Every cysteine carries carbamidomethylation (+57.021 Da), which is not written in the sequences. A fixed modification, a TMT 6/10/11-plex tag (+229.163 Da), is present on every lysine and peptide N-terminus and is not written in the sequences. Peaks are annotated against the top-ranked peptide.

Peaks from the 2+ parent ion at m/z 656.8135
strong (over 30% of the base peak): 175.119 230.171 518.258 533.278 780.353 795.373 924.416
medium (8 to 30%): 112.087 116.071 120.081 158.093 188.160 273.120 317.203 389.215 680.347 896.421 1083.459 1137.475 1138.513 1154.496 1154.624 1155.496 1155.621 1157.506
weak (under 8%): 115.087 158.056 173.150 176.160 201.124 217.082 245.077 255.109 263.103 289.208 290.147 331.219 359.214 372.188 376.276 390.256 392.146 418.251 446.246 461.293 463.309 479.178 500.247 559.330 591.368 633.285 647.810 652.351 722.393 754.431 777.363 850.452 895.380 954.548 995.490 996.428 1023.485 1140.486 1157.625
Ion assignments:
m/z 175.12: y1 +R
m/z 290.15: y2 +D
m/z 389.22: y3 +V
m/z 518.26: y4 +E
m/z 633.29: y5 +D
m/z 780.35: y6 +F
m/z 895.38: y7 +D
m/z 996.43: y8 +T
m/z 317.20: b1 +S
m/z 418.25: b2 +T
m/z 533.28: b3 +D
m/z 680.35: b4 +F
m/z 795.37: b5 +D
m/z 924.42: b6 +E
m/z 1023.49: b7 +V
m/z 1138.51: b8 +D
m/z 158.09: y1-NH3
m/z 273.12: y2-NH3
m/z 372.19: y3-NH3
m/z 500.25: y4-H2O
m/z 777.36: b5-H2O
m/z 289.21: a1
m/z 390.26: a2
m/z 652.35: a4
m/z 896.42: a6
m/z 995.49: a7
m/z 647.81: p-H2O++
m/z 217.08: int TD
m/z 245.08: int DE
m/z 263.10: int DF
m/z 392.15: int FDE
m/z 479.18: int TDFD
m/z 112.09: immonium R-NH3
m/z 120.08: immonium F
m/z 230.17: cleaved tag
Peptide matches: {"STDFDEVDR": "confident, 99%"}
Modified residues: only the fixed ones
Formula: C52[13C]4H86N13[15N]O22
Calculated mass: 1311.6146 Da
Intensity explained: 74%
Backbone bonds with an ion: 8 of 8
Protein match: Carbamoyl phosphate synthase arginine-specific large chain (CPA2, P03965)
Location: 626-634
Species: Saccharomyces cerevisiae
Observed mass: 1311.612 Da
Termini: one end was not made by the enzyme

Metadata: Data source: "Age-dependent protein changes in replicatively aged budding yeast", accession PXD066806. The origin of the sample is Saccharomyces cerevisiae. Sample conditions: strain: BY4743 (diploid); material: isolated nuclei. Proteins were proteolysed with trypsin. The mass spectrometer used for acquisition was Q Exactive.